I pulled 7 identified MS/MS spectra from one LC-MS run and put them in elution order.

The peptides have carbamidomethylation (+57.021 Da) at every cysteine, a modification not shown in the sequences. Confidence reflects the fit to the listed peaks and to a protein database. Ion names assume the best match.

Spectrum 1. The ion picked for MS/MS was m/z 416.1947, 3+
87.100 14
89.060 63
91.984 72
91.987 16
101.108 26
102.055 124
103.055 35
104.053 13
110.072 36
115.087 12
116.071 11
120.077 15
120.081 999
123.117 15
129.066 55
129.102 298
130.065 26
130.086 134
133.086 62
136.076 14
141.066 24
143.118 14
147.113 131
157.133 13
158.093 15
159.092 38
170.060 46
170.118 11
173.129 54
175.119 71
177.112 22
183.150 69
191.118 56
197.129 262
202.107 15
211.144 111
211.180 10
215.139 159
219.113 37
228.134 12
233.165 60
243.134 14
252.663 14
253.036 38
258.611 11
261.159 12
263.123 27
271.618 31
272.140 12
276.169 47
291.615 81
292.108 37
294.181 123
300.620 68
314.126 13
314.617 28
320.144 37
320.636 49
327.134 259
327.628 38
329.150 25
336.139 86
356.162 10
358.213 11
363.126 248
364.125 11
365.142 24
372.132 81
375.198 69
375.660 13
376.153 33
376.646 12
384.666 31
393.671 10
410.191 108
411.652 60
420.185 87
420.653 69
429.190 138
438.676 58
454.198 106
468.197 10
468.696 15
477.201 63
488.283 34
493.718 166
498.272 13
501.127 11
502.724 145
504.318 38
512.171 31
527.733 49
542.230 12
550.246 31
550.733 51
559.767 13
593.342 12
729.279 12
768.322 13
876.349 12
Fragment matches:
101.108 K immonium
102.055 a1
120.081 F immonium
129.102 y1-H2O
130.086 y1-NH3
147.113 y1
183.150 internal PL-CO
191.118 internal FA-CO
211.144 internal PL
215.139 a2
219.113 internal FA
233.165 internal LF-CO
243.134 b2
252.663 y4++
261.159 internal LF
276.169 y2-H2O
294.181 y2
320.144 y5-H2O++
320.636 y5-NH3++
329.150 y5++
358.213 internal PLF
384.666 y6-H2O++
393.671 y6++
410.191 precursor-H2O+++
420.185 y7-H2O++
429.190 y7++
493.718 y8-H2O++
501.127 internal FAED[Cation:Ca]
502.724 y8++
504.318 y4
768.322 y6-H2O
Ranked matches:
* ELFAEDPLFK and a calcium ion in place of two protons (+37.947 Da), position not fixed by the fragments, probability 90%
Observed mass: 1245.562 Da

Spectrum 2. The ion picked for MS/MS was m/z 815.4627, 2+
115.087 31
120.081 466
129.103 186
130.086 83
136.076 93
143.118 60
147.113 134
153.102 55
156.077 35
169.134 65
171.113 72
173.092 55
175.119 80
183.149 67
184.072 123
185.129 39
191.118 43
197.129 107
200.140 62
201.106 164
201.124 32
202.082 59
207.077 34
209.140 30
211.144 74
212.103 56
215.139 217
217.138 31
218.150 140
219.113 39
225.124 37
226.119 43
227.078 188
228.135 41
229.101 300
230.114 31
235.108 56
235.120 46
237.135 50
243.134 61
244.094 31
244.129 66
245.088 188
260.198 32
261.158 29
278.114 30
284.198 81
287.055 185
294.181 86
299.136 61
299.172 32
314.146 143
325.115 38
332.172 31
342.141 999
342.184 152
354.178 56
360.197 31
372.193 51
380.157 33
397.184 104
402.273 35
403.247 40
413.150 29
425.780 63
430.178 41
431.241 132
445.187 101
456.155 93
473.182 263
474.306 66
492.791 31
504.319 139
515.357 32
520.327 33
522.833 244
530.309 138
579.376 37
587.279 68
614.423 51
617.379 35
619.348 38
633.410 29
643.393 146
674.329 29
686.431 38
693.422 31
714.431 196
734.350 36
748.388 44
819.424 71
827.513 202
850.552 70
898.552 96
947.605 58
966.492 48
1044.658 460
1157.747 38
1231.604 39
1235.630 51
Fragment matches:
129.103 y1-H2O
130.086 y1-NH3
147.113 y1
200.140 y2-H2O
201.124 y2-NH3
218.150 y2
227.078 b2-H2O
245.088 b2
284.198 internal VLA
314.146 a3
325.115 b3-NH3
332.172 internal PPH
342.141 b3
342.184 internal PML
402.273 y4
425.780 y8++
431.241 internal PPHV
445.187 a4
456.155 b4-NH3
473.182 b4
474.306 y9++
515.357 y5
522.833 y10++
530.309 internal PPHVV
579.376 y11++
614.423 y6
617.379 internal PHVVLA
643.393 internal PPHVVL
693.422 y13++
850.552 y8
947.605 y9
1044.658 y10
1157.747 y11
Ranked matches:
* [Carbamyl]-SNPMLPPHVVLAIAK, probability 90%
Error: +2.2 ppm
Observed mass: 1628.911 Da
Residues whose order the peaks leave open: S1-N2, H8-V9, A12-I13

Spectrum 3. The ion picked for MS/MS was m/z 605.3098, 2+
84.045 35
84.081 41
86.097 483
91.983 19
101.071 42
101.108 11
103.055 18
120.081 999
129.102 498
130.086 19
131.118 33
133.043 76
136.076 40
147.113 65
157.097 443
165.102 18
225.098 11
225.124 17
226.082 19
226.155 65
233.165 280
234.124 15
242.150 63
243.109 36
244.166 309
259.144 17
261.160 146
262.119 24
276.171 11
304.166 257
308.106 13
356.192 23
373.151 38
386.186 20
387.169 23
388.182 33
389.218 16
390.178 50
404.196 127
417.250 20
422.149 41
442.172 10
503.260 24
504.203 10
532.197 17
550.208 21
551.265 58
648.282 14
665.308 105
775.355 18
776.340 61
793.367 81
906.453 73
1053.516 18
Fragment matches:
84.045 Q-NH3 immonium
84.081 K-NH3 immonium
86.097 L/I immonium
101.071 Q immonium
101.108 K immonium
120.081 F immonium
129.102 a1
130.086 y1-NH3
133.043 C(cam) immonium
147.113 y1
157.097 b1
226.155 y2-H2O
233.165 internal FL-CO
234.124 internal NF-CO
242.150 internal LQ
243.109 internal QN
244.166 y2
261.160 internal FL
262.119 internal NF
276.171 a2
304.166 b2
308.106 internal FC
356.192 internal LQN
386.186 y3-H2O
387.169 y3-NH3
389.218 internal FLQ
390.178 internal QNF
404.196 y3
417.250 b3
422.149 internal NFC
503.260 internal FLQN
550.208 internal QNFC
551.265 y4
648.282 y5-NH3
665.308 y5
776.340 y6-NH3
793.367 y6
906.453 y7
1053.516 y8
Ranked matches:
* [Carbamyl]-LFLQNFCPK, probability 90%
Error: +3.2 ppm
Observed mass: 1208.605 Da
Residues whose order the peaks leave open: none

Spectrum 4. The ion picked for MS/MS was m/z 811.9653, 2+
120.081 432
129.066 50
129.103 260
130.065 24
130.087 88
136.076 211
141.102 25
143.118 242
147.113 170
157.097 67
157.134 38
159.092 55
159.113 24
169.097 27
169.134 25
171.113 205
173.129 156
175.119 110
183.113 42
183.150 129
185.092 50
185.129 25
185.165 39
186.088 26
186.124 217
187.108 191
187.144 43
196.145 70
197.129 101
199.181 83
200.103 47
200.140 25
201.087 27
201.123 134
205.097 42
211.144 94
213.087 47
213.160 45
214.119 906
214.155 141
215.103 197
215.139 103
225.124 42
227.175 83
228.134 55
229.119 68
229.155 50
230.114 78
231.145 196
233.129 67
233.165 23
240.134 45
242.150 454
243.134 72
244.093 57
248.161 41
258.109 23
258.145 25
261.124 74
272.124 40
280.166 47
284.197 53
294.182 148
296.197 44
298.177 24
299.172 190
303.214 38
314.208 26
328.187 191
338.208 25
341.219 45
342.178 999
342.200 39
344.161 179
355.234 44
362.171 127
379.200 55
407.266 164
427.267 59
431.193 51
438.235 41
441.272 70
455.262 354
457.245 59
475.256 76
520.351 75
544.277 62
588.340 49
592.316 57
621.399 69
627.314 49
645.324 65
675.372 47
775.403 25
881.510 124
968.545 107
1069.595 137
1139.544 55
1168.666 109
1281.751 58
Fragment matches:
120.081 F immonium
129.103 y1-H2O
130.087 y1-NH3
136.076 Y immonium
147.113 y1
157.097 internal SP-CO
173.129 internal VT-CO
183.113 internal VT-H2O
185.092 internal SP
185.165 internal IV-CO
186.124 a2
187.144 internal TI-CO
197.129 internal TI-H2O
199.181 internal IL-CO
201.123 internal VT
213.160 internal IV
214.119 b2
214.155 internal IQ-CO
215.139 internal TI
227.175 internal IL
233.129 internal PY-CO
242.150 internal IQ
261.124 internal PY
294.182 y2
296.197 internal IVT-H2O
314.208 internal IVT
341.219 internal QIV
342.178 b3
344.161 internal PYT-H2O
355.234 internal IQI
362.171 internal PYT
407.266 y3
427.267 a4
438.235 b4-NH3
455.262 b4
475.256 internal PYTI
520.351 y4
588.340 internal PYTIL
621.399 y5
881.510 y7
968.545 y8
1069.595 y9
1168.666 y10
1281.751 y11
Ranked matches:
* [Carbamyl]-GIQIVTSPYTILFK, probability 90%
Error: +5.0 ppm
Observed mass: 1621.916 Da
Residues whose order the peaks leave open: G1-I2, P8-Y9

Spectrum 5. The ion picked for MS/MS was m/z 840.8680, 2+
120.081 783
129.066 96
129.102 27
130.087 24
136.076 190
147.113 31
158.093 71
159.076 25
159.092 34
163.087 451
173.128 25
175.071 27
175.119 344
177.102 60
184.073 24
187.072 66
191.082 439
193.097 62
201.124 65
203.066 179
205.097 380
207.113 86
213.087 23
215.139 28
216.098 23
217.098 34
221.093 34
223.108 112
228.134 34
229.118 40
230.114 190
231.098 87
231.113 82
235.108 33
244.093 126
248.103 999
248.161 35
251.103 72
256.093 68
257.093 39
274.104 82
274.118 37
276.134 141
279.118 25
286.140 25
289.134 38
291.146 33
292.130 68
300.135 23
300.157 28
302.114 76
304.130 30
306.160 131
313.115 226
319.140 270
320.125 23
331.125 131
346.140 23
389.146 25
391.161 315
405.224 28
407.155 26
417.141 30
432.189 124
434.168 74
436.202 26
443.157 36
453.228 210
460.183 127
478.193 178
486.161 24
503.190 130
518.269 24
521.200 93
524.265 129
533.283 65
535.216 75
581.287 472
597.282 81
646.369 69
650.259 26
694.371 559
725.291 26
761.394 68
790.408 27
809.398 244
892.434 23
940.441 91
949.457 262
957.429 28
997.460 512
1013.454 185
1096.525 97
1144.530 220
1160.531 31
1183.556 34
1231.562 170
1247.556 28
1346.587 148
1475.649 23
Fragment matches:
120.081 F immonium
129.066 internal GA
158.093 y1-NH3
159.076 internal AD-CO
163.087 a1
175.071 internal DS-CO
175.119 y1
177.102 internal FG-CO
187.072 internal AD
191.082 b1
201.124 internal DL-CO
203.066 internal DS
205.097 internal FG
207.113 internal SF-CO
217.098 internal SF-H2O
229.118 internal DL
235.108 internal SF
244.093 internal GAD
248.103 b2
256.093 internal ADS-H2O
274.104 internal ADS
274.118 internal SFG-H2O
276.134 internal GAF
279.118 internal FM
286.140 internal DLG
289.134 y2-NH3
291.146 a3
292.130 internal SFG
306.160 y2
319.140 b3
331.125 internal GADS
407.155 internal DSFG
434.168 b4
436.202 y3-NH3
453.228 y3
503.190 b5-H2O
521.200 b5
524.265 y4
581.287 y5
650.259 b6-H2O
694.371 y6
725.291 b7
809.398 y7
892.434 y8-CH4SO
949.457 y9-CH4SO
1013.454 y9
1096.525 y10-CH4SO
1160.531 y10
1183.556 y11-CH4SO
1247.556 y11
Ranked matches:
* [Carbamyl]-FGADSFGM[Oxidation]DLGAFMR, probability 90%
Error: +8.5 ppm
Observed mass: 1679.721 Da
Residues whose order the peaks leave open: none

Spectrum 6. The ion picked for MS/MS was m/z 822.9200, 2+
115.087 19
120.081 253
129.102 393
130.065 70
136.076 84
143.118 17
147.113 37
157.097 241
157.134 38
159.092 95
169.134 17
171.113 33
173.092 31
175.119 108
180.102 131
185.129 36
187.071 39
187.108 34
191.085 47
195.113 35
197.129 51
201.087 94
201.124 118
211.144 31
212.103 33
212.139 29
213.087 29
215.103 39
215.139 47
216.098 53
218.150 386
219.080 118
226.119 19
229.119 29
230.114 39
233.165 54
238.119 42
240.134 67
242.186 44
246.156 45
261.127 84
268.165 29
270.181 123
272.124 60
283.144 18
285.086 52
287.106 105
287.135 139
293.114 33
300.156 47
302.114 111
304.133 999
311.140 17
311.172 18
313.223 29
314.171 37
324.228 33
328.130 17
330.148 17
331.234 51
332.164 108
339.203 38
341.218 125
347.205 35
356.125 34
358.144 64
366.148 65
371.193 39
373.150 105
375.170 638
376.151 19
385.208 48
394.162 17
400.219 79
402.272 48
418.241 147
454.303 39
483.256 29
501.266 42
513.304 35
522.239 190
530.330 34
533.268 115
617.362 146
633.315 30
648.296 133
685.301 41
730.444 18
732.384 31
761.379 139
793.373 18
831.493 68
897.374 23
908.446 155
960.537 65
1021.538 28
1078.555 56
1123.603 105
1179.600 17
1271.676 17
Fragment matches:
120.081 F immonium
129.102 a1
136.076 Y immonium
157.097 b1
157.134 internal AI-CO
185.129 internal AI
191.085 internal M[Oxidation]A-CO
197.129 internal TI-H2O
201.124 y2-NH3
215.139 internal TI
216.098 internal SQ
218.150 y2
219.080 internal M[Oxidation]A
240.134 b2-CH4SO
242.186 internal IK
283.144 internal FY-CO
287.135 internal SQA
293.114 internal YE
304.133 b2
311.140 internal FY
311.172 b3-CH4SO
313.223 y3-H2O
331.234 y3
366.148 internal M[Oxidation]AF
375.170 b3
376.151 internal YET-H2O
394.162 internal YET
400.219 internal ISQA
402.272 y4
513.304 y5-NH3
522.239 b4
530.330 y5
617.362 y6
685.301 b5
730.444 y7
831.493 y8
897.374 b7-H2O
960.537 y9
1123.603 y10
Ranked matches:
* [Carbamyl]-LM[Oxidation]AFYETISQAIKA, probability 90%
Error: +1.6 ppm
Observed mass: 1643.825 Da
Residues whose order the peaks leave open: K13-A14

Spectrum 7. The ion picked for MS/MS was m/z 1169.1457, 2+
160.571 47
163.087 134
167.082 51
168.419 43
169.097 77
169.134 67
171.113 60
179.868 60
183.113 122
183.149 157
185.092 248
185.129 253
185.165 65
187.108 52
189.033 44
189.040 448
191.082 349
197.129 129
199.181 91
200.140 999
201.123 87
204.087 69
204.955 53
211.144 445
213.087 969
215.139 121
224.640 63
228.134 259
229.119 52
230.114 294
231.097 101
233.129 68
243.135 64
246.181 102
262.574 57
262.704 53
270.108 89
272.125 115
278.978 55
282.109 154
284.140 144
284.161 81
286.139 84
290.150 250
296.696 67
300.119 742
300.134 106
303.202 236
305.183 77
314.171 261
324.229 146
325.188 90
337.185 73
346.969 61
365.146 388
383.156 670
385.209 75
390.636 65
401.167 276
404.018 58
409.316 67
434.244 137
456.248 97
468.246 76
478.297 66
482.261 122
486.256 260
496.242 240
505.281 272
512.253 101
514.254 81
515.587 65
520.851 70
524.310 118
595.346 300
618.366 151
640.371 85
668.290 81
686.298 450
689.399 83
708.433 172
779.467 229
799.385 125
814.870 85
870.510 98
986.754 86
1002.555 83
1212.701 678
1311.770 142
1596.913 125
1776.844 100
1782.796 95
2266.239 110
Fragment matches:
200.140 a2
228.134 b2
246.181 y2
272.125 internal AEA
282.109 internal PDS-H2O
286.139 internal LGD
300.119 internal PDS
303.202 y3
314.171 internal IAE
324.229 internal PLI
325.188 b3
385.209 internal GDLV
401.167 internal PDST
434.244 y4
505.281 y5
514.254 internal PDSTL
524.310 internal PLIAE
595.346 internal PLIAEA
618.366 y6
689.399 y7
1212.701 y12
1311.770 y13
1596.913 y16
Ranked matches:
* NLPDSTLGDLVPLIAEALAMGVK, probability 99%
Error: +4.6 ppm
Observed mass: 2336.277 Da
Residues whose order the peaks leave open: N1-L2, D4-L7, G8-L10, P12-E16, V22-K23

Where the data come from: Proteins were subjected to digestion with trypsin. Precursors were fragmented using HCD; instrument: Q Exactive.